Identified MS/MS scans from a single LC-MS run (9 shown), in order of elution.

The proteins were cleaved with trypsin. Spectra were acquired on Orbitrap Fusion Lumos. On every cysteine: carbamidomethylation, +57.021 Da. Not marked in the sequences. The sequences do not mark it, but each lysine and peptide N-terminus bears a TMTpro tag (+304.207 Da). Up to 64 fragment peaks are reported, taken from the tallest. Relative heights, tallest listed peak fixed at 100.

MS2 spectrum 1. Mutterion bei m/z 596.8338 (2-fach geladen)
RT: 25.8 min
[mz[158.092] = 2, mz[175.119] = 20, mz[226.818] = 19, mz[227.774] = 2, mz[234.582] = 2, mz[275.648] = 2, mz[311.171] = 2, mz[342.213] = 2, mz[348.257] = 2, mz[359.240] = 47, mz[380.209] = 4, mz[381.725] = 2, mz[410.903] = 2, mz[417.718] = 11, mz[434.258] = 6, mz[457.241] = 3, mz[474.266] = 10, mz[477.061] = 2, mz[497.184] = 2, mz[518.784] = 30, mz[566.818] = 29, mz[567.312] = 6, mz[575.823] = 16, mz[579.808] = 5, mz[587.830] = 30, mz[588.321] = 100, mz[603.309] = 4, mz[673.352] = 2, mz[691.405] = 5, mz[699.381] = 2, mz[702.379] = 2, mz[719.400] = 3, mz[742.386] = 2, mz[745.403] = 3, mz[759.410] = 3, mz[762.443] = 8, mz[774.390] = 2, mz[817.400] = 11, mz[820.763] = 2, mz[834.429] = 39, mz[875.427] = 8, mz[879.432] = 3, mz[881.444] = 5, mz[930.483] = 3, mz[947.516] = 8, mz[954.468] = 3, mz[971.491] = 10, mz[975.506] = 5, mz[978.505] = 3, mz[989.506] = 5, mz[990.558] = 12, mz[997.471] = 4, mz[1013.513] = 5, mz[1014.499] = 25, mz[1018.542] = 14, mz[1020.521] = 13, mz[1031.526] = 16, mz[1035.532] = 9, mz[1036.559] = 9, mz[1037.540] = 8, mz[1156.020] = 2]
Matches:
1. EREDLAR (confident)
Mods: only the fixed ones
Precursor error: -0.2 ppm
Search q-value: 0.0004
Observed mass: 1191.653 Da
Order taken from the database: none
Interpreted peaks: 158.092 (y1-NH3), 175.119 (y1), 342.213 (y3-NH3), 359.240 (y3), 380.209 (y6++), 417.718 (b4++), 434.258 (b1), 457.241 (y4-NH3), 474.266 (y4), 587.830 (p-H2O++), 588.321 (p-NH3++), 603.309 (y5), 691.405 (a3), 702.379 (b3-NH3), 719.400 (b3), 742.386 (y6-NH3), 759.410 (y6), 817.400 (b4-NH3), 834.429 (b4), 930.483 (b5-NH3), 947.516 (b5), 990.558 (a6), 1018.542 (b6)

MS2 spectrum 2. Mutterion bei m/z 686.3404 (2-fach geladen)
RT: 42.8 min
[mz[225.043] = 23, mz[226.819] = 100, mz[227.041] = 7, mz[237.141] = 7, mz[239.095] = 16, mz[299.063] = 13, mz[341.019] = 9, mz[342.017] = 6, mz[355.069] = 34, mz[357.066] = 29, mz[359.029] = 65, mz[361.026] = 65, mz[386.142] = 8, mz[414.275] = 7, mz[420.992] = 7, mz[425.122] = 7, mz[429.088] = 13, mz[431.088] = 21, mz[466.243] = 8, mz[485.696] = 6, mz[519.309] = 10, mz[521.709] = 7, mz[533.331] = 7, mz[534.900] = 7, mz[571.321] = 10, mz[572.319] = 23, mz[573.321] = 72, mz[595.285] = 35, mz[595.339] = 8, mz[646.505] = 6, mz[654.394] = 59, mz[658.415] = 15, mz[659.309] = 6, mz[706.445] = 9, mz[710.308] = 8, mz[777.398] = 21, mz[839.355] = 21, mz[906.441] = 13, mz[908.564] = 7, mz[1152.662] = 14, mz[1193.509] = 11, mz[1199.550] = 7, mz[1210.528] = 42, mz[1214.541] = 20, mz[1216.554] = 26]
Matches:
1. LDEDEQYR (fairly confident)
Mods: only the fixed ones
Precursor error: +1.7 ppm
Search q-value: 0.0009
Observed mass: 1370.666 Da
Order taken from the database: L1-D2, Q6-R8
Interpreted peaks: 466.243 (y3), 533.331 (b2), 595.285 (y4), 710.308 (y5), 777.398 (b4), 839.355 (y6), 906.441 (b5)

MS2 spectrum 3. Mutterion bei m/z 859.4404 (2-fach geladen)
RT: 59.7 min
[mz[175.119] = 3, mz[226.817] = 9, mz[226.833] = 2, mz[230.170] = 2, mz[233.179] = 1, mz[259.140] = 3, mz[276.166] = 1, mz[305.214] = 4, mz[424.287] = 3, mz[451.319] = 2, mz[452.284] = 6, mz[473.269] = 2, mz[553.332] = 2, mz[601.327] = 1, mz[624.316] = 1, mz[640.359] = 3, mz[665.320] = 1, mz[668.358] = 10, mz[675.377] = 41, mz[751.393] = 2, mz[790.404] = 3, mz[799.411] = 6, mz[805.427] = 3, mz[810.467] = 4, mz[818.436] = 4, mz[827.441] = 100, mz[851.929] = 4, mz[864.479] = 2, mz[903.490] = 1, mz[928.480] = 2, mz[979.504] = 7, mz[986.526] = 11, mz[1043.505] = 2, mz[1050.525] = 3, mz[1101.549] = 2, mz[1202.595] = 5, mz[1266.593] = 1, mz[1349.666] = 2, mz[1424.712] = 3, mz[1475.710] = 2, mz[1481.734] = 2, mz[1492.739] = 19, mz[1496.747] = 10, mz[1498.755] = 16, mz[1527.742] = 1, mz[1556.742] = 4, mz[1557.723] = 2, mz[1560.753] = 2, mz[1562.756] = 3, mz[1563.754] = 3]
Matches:
1. FTDM[Oxidation]IDGQTITR (confident)
Mods: oxidation on M4
Precursor error: -0.9 ppm
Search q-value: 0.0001
Observed mass: 1716.866 Da
Order taken from the database: G7-I10
Interpreted peaks: 175.119 (y1), 259.140 (y2-NH3), 276.166 (y2), 305.214 (intact tag), 424.287 (a1), 452.284 (b1), 473.269 (y4-NH3), 553.332 (b2), 601.327 (y5-NH3), 640.359 (a3), 668.358 (b3), 675.377 (y6), 751.393 (b4-CH4SO), 790.404 (y7), 827.441 (p-CH4SO++), 864.479 (b5-CH4SO), 903.490 (y8), 928.480 (b5), 979.504 (b6-CH4SO), 986.526 (y9-CH4SO), 1043.505 (b6), 1050.525 (y9), 1101.549 (y10-CH4SO), 1202.595 (y11-CH4SO), 1266.593 (y11), 1424.712 (b10-H2O)

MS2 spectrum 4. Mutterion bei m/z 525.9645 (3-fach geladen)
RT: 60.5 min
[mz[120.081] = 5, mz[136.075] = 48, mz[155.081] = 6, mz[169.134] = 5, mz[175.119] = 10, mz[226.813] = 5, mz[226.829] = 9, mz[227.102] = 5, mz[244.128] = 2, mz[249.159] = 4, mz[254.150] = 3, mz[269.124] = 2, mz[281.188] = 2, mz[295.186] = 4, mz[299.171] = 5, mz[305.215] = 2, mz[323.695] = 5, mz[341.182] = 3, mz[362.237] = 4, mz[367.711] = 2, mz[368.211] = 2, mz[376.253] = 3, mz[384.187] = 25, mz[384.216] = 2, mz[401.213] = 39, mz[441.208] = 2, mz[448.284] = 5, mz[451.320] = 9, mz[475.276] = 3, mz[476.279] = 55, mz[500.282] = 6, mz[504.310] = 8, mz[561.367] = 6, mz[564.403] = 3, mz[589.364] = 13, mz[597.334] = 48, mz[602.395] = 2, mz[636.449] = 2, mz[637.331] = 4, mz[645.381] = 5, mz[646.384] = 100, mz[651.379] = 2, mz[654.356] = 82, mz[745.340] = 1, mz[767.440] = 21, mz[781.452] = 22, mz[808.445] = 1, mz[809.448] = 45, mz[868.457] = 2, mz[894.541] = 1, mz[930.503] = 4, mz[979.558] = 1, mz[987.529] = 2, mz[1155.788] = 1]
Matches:
1. GNIGYIGPVPER (confident)
Mods: only the fixed ones
Precursor error: -1.6 ppm
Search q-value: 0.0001
Observed mass: 1574.872 Da
Order taken from the database: P10-E11
Interpreted peaks: 136.075 (Y immonium), 155.081 (GP internal), 175.119 (y1), 227.102 (PE internal), 254.150 (GPV internal), 299.171 (y5++), 305.215 (intact tag), 362.237 (b1), 384.187 (y3-NH3), 401.213 (y3), 448.284 (a2), 476.279 (b2), 500.282 (y4), 561.367 (a3), 589.364 (b3), 597.334 (y5), 637.331 (y6-NH3), 646.384 (b4), 654.356 (y6), 767.440 (y7), 781.452 (a5), 809.448 (b5), 930.503 (y8), 979.558 (b7), 987.529 (y9)

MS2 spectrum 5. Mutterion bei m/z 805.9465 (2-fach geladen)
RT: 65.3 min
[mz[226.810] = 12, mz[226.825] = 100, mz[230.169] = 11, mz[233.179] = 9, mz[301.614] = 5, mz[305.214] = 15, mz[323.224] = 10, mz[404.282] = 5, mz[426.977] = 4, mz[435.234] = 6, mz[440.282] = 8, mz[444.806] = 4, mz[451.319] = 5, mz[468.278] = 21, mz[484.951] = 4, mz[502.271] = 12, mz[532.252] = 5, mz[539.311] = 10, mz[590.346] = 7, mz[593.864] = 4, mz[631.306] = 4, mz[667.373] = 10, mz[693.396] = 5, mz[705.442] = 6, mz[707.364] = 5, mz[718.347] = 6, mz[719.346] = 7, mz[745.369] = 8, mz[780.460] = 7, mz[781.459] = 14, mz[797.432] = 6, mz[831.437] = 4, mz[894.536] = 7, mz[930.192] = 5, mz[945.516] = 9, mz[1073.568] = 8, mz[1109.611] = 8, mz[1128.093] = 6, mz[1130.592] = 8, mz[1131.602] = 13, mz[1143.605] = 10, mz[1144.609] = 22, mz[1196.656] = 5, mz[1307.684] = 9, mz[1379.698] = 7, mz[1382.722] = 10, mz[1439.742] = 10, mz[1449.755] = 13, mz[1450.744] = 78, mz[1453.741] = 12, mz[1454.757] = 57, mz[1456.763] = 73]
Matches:
1. YAQLLSEAQQR (fairly confident)
Mods: only the fixed ones
Precursor error: +2.2 ppm
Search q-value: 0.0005
Observed mass: 1609.878 Da
Order taken from the database: A8-R11
Interpreted peaks: 305.214 (intact tag), 440.282 (a1), 468.278 (b1), 502.271 (y4), 539.311 (b2), 631.306 (y5), 667.373 (b3), 718.347 (y6), 780.460 (b4), 797.432 (p-NH3++), 831.437 (y7), 1109.611 (b7), 1143.605 (y10)

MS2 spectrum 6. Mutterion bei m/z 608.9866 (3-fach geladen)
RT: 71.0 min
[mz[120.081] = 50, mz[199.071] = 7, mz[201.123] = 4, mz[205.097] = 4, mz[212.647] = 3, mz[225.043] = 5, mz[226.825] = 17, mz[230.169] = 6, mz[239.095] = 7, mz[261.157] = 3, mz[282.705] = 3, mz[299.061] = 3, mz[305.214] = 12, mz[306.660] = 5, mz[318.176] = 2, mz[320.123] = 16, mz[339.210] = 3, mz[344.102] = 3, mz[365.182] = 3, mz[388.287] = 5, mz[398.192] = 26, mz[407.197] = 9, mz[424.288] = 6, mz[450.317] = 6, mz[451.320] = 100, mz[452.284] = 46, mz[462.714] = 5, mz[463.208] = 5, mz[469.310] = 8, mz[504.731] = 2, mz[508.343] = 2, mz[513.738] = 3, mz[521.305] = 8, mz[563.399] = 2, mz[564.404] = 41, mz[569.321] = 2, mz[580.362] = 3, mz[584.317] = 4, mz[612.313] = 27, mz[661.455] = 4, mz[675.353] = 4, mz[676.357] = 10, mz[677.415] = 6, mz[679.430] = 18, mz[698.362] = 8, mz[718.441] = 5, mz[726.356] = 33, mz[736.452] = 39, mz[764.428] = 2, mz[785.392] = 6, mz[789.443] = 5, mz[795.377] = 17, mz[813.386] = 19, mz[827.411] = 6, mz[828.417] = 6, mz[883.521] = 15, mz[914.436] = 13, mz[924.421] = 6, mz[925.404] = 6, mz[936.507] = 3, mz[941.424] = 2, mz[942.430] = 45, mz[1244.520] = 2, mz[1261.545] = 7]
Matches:
1. FCNSEFGDLK (confident)
Mods: only the fixed ones
Precursor error: +0.4 ppm
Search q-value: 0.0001
Observed mass: 1823.938 Da
Order taken from the database: none
Interpreted peaks: 120.081 (F immonium), 205.097 (FG internal), 282.705 (y2++), 305.214 (intact tag), 320.123 (FGD internal), 424.288 (a1), 451.320 (y1), 452.284 (b1), 564.404 (y2), 584.317 (a2), 612.313 (b2), 679.430 (y3), 698.362 (a3), 718.441 (y4-H2O), 726.356 (b3), 736.452 (y4), 785.392 (a4), 795.377 (b4-H2O), 813.386 (b4), 883.521 (y5), 914.436 (a5), 924.421 (b5-H2O), 925.404 (b5-NH3), 942.430 (b5), 1244.520 (b8-NH3), 1261.545 (b8)
Looks chimeric with: GANEIFLTPEK [z=3] - 580.362 (y2), 676.357 (b4), 677.415 (y3), 789.443 (b5), 936.507 (b6)

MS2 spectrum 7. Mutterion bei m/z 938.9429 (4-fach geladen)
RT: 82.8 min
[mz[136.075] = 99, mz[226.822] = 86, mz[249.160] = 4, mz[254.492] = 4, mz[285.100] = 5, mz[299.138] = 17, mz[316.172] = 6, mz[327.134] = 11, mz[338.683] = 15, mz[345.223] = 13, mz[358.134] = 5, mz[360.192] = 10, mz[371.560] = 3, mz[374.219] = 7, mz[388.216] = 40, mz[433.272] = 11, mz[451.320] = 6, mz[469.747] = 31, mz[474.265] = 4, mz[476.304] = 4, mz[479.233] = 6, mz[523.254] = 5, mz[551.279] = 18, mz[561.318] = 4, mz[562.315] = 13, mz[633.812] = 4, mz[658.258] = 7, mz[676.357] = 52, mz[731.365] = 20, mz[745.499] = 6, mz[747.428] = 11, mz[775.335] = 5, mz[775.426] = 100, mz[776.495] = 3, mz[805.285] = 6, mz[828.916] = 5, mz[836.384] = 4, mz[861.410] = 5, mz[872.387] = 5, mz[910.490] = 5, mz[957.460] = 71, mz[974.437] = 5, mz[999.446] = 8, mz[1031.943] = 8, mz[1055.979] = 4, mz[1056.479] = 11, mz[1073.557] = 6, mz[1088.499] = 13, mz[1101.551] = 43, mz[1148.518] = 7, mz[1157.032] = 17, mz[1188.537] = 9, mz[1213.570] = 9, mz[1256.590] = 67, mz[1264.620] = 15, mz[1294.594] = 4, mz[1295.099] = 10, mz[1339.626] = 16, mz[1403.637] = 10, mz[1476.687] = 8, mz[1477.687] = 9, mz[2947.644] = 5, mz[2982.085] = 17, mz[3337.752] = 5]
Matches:
1. QENVYYYITTLNENYHM[Oxidation]PAMPEGAEEGIR (confident)
Mods: oxidation on M17
Precursor error: -0.9 ppm
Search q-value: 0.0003
Observed mass: 3751.742 Da
Order taken from the database: T9-H16, P18-A19, P21-E22, G23-E25, G27-R29
Interpreted peaks: 136.075 (Y immonium), 285.100 (HM[Oxidation] internal), 299.138 (YY-CO internal), 327.134 (YY internal), 345.223 (y3), 358.134 (NEN internal), 433.272 (b1), 474.265 (y4), 479.233 (y9++), 562.315 (b2), 676.357 (b3), 731.365 (y7), 747.428 (a4), 775.426 (b4), 957.460 (y9), 1073.557 (a6), 1088.499 (y10), 1101.551 (b6), 1188.537 (y21++), 1256.590 (y12), 1264.620 (b7), 1339.626 (y13-CH4SO), 1403.637 (y13), 1476.687 (y14-CH4SO), 1477.687 (y14-CH4SO 13C)

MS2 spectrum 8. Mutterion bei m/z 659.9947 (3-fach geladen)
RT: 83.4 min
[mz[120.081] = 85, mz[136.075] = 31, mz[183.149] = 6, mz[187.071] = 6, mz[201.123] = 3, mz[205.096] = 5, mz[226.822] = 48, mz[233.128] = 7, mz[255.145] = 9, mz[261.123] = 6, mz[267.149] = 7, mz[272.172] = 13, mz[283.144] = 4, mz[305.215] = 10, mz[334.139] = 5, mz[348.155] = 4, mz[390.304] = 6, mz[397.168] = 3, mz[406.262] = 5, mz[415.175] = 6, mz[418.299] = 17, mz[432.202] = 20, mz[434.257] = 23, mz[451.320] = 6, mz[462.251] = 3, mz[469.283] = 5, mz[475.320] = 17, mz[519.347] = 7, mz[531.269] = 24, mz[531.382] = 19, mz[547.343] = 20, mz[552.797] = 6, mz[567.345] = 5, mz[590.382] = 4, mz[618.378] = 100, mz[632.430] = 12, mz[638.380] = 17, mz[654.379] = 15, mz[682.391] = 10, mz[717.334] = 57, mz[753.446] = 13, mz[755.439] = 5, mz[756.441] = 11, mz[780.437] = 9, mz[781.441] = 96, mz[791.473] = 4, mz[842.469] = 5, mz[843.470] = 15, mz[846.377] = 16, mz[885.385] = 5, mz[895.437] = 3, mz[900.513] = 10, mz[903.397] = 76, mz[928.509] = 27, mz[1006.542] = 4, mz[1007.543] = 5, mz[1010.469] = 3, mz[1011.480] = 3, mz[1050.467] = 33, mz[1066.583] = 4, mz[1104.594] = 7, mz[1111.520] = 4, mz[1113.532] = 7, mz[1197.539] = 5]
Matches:
1. EIAYFFGEGEVCPR (confident)
Mods: only the fixed ones
Precursor error: -0.2 ppm
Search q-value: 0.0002
Observed mass: 1976.962 Da
Order taken from the database: G9-E10, P13-R14
Interpreted peaks: 120.081 (F immonium), 136.075 (Y immonium), 187.071 (GE internal), 205.096 (FG internal), 255.145 (y2-NH3), 272.172 (y2), 305.215 (intact tag), 334.139 (FGE internal), 406.262 (a1), 415.175 (y3-NH3), 432.202 (y3), 434.257 (b1), 519.347 (a2), 531.269 (y4), 547.343 (b2), 590.382 (a3), 618.378 (b3), 717.334 (y6), 753.446 (a4), 781.441 (b4), 846.377 (y7), 885.385 (y8-H2O), 900.513 (a5), 903.397 (y8), 928.509 (b5), 1050.467 (y9), 1197.539 (y10)

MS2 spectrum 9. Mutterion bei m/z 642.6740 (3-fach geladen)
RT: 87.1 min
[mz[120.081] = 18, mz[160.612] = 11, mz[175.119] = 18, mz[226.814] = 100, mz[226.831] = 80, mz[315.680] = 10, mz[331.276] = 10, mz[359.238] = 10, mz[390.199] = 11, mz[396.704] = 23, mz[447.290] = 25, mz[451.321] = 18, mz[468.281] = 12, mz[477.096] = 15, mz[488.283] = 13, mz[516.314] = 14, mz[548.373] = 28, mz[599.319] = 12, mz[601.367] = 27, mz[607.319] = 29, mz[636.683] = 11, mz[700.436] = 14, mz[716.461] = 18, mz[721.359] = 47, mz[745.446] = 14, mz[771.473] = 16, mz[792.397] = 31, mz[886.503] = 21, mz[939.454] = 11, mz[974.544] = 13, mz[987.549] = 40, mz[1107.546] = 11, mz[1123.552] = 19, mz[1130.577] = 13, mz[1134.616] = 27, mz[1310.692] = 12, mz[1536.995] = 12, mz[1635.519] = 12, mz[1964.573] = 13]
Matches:
1. AACNAFTDAVLEIAR (confident)
Mods: only the fixed ones
Precursor error: +0.0 ppm
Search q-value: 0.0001
Observed mass: 1925.000 Da
Order taken from the database: A1-A2, I13-A14
Interpreted peaks: 120.081 (F immonium), 175.119 (y1), 359.238 (y3), 447.290 (b2), 488.283 (y4), 601.367 (y5), 607.319 (b3), 700.436 (y6), 721.359 (b4), 771.473 (y7), 792.397 (b5), 886.503 (y8), 987.549 (y9), 1134.616 (y10)